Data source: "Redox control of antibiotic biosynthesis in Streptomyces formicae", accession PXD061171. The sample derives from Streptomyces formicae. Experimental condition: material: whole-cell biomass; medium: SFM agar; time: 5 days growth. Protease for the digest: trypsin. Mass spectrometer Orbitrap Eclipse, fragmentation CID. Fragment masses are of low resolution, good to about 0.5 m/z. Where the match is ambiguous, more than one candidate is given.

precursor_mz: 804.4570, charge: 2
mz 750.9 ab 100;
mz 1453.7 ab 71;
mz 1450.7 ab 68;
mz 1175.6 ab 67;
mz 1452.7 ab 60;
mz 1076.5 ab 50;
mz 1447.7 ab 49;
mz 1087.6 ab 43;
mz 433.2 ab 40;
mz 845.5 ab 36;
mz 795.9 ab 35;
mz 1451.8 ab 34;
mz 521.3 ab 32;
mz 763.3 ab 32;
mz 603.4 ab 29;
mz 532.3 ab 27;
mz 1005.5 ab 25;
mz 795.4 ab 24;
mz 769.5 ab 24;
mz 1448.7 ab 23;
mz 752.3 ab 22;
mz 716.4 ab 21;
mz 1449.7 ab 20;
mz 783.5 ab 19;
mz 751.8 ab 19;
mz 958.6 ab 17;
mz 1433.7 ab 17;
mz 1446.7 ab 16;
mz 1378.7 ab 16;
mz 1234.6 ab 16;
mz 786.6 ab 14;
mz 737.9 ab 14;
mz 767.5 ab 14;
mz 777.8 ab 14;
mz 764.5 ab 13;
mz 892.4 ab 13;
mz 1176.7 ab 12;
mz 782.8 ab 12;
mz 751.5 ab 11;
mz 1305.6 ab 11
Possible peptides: {"[+304.2071]-QVALELEFAQR": 0.99}
PTMs: a TMTpro tag on the N-terminus
Bond coverage: 10 of 10
Fragment matches: b1 at 433.2 | y4 at 521.3 | b2 at 532.3 | b3 at 603.4 | b4 at 716.4 | y6 at 763.3 | y6 iso1 at 764.5 | p-H2O++ at 795.9 | b5 at 845.5 | y7 at 892.4 | b6 at 958.6 | y8 at 1005.5 | y9 at 1076.5 | b7 at 1087.6 | y10 at 1175.6 | y10 iso1 at 1176.7 | b8 at 1234.6 | b9 at 1305.6 | b10 at 1433.7